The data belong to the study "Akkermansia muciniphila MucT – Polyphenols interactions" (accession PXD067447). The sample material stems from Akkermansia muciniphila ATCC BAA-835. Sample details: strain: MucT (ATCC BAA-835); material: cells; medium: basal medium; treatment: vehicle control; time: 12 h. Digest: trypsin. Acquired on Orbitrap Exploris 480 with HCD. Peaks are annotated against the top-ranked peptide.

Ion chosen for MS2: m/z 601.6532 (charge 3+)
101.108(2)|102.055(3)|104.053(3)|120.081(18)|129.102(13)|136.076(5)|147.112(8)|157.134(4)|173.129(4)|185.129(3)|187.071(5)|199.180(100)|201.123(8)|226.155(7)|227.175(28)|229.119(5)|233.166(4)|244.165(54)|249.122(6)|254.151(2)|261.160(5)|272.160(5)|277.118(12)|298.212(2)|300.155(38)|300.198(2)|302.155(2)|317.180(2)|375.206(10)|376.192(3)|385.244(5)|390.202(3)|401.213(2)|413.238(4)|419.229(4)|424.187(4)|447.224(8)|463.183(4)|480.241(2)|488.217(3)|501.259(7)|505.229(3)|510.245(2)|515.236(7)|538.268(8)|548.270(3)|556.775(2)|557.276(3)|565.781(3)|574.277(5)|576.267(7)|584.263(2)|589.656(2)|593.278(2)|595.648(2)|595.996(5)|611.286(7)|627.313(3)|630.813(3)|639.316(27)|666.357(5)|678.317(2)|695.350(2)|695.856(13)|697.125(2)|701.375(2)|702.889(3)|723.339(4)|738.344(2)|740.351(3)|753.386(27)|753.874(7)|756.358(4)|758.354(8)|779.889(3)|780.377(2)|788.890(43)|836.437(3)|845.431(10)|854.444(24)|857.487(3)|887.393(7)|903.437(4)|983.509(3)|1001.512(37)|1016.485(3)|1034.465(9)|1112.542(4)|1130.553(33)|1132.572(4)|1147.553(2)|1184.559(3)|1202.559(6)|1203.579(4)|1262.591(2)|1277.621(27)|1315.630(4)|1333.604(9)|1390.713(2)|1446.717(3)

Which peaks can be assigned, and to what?
* 147.11 = y1
* 244.17 = y2
* 375.21 = y3
* 538.27 = y4
* 666.36 = y5
* 854.44 = y7
* 1001.51 = y8
* 501.26 = y8++
* 1130.55 = y9
* 565.78 = y9++
* 1277.62 = y10
* 639.32 = y10++
* 1390.71 = y11
* 695.86 = y11++
* 788.89 = y13++
* 845.43 = y14++
* 227.18 = b2
* 298.21 = b3
* 413.24 = b4
* 129.10 = y1-H2O
* 226.16 = y2-H2O
* 836.44 = y7-H2O
* 983.51 = y8-H2O
* 1112.54 = y9-H2O
* 556.78 = y9-H2O++
* 779.89 = y13-H2O++
* 780.38 = y13-NH3++
* 199.18 = a2
* 385.24 = a4
* 595.65 = precursor-H2O+++
* 157.13 = internal IA-CO
* 185.13 = internal IA
* 187.07 = internal AD
* 201.12 = internal DI-CO
* 229.12 = internal DI
* 233.17 = internal IF-CO
* 249.12 = internal FT
* 261.16 = internal IF
* 277.12 = internal FE
* 300.16 = internal IAD
* 317.18 = internal TSK
* 390.20 = internal IFE
* 424.19 = internal FEF
* 447.22 = internal ADIF
* 505.23 = internal DIFE
* 101.11 = imm K
* 102.06 = imm E
* 104.05 = imm M
* 120.08 = imm F
* 136.08 = imm Y

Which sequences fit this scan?
IIADIFEFTSKYMPK
Conf.: 99%

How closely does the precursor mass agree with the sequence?
The error is +3.0 ppm, given a calculated m/z of 601.6514.

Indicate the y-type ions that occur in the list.
y1, y2, y3, y4, y5, y7, y8, y9, y10, y11, y13 and y14.

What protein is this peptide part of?
methylmalonyl-CoA mutase (Amuc_1983, B2UNS8), residues 211 to 225.

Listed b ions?
b2, b3 and b4.